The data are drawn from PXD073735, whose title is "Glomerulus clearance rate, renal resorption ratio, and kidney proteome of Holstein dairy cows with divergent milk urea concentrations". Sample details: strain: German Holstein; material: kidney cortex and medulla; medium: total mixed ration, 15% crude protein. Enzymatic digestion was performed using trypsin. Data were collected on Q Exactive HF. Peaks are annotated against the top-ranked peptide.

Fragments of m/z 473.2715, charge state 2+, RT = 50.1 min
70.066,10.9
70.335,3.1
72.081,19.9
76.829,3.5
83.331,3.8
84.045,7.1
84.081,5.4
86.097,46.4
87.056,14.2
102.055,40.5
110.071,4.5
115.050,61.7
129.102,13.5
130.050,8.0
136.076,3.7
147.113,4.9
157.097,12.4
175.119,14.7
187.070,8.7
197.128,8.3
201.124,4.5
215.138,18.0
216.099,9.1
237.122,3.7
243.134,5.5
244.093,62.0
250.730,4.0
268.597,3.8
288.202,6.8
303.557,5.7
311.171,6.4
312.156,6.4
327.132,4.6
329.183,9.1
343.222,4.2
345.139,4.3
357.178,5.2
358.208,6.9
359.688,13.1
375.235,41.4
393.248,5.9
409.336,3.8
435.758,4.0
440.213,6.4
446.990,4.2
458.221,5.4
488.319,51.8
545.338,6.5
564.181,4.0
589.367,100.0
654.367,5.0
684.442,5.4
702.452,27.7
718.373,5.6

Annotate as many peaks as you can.
84.05 -> imm(E-H2O); 86.10 -> imm(L/I); 87.06 -> a2; 102.06 -> imm(E); 115.05 -> b2; 175.12 -> y1; 187.07 -> internal-GE; 197.13 -> internal-LT-H2O; 201.12 -> internal-IS; 215.14 -> internal-LT; 216.10 -> a3; 243.13 -> internal-EL; 244.09 -> b3; 288.20 -> y2; 329.18 -> a4; 357.18 -> b4; 358.21 -> y3-NH3; 375.24 -> y3; 435.76 -> y8-H2O++; 440.21 -> b5-H2O; 458.22 -> b5; 488.32 -> y4; 589.37 -> y5; 684.44 -> y6-H2O; 702.45 -> y6

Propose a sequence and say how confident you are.
GGELTISLR (0.99)

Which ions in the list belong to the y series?
y1, y2, y3, y4, y5 and y6.

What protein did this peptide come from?
Phenazine biosynthesis-like domain-containing protein (PBLD, Q2HJF4), residues 259 to 267.